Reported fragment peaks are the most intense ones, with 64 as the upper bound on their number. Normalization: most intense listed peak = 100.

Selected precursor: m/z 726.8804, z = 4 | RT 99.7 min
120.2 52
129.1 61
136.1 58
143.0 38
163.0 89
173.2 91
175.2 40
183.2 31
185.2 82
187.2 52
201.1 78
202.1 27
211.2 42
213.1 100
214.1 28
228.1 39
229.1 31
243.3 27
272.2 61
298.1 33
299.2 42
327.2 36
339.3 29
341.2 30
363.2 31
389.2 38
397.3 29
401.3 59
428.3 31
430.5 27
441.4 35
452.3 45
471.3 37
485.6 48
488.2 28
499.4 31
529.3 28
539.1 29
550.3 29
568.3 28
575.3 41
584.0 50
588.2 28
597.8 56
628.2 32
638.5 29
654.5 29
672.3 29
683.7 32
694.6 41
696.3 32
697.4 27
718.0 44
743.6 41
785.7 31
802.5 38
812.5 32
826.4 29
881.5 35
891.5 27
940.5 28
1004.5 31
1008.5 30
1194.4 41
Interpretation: SLQEAVM[Oxidation]EEIIKPILPSEW[Dioxidation]LNTSTK
Est. probability: 40%
Competing matches: nothing close
Measured neutral mass: 2903.492 Da
Fragment matches: 129.1: y(1)-H2O; 173.2: a(2); 201.1: b(2); 529.3: b(5); 550.3: y(5); 628.2: b(6); 654.5: y(11)++; 694.6: b(12)++; 881.5: y(7); 1194.4: y(10)

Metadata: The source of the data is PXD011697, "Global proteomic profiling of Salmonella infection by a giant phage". Sample origin: Salmonella phage SPN3US. Sample conditions: material: cells; medium: M9CA medium with glucose. Protease used: trypsin. Acquisition instrument: Orbitrap Fusion Lumos. Fragment masses are of low resolution, good to about 0.5 m/z.